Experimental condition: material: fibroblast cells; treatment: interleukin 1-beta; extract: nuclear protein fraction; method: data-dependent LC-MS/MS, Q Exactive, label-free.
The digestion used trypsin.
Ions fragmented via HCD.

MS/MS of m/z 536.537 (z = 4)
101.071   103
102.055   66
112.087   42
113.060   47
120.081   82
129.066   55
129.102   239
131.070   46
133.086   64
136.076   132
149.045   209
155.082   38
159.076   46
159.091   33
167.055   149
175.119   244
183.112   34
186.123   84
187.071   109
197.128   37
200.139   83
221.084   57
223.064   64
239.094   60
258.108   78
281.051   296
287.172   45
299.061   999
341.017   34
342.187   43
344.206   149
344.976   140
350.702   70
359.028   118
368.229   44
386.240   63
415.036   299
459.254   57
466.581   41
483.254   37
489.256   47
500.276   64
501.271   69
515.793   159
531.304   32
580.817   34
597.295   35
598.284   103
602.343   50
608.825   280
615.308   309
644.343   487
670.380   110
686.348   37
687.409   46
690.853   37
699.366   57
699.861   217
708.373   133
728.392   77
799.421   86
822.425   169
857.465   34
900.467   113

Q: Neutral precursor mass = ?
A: Neutral mass: 2142.119 Da; formula: (m/z − 1.00728) × 4.

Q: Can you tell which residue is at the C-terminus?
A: Residue: arginine (R).

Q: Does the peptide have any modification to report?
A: Negative.

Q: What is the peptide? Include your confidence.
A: TGKVDNIQAGELTEGIWRR [very strong, 99%]

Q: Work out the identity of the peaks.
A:
175.119,y1 +R
687.409,y5
344.206,y5 2+
459.254,y7 2+ +TE
515.793,y8 2+ +L
608.825,y10 2+ +GE
644.343,y11 2+ +A
708.373,y12 2+ +Q
159.076,b2 +TG
287.172,b3 +K
386.240,b4 +V
501.271,b5 +D
615.308,b6 +N
728.392,b7 +I
500.276,y3-NH3
670.380,y5-NH3
799.421,y6-NH3
900.467,y7-NH3
699.366,y12-H2O 2+
699.861,y12-NH3 2+
368.229,b4-H2O
483.254,b5-H2O
597.295,b6-H2O
598.284,b6-NH3
129.066,internal AG
186.123,internal GK
187.071,internal GE
258.108,internal AGE
101.071,Q immonium
102.055,E immonium
112.087,R-NH3 immonium
159.091,W immonium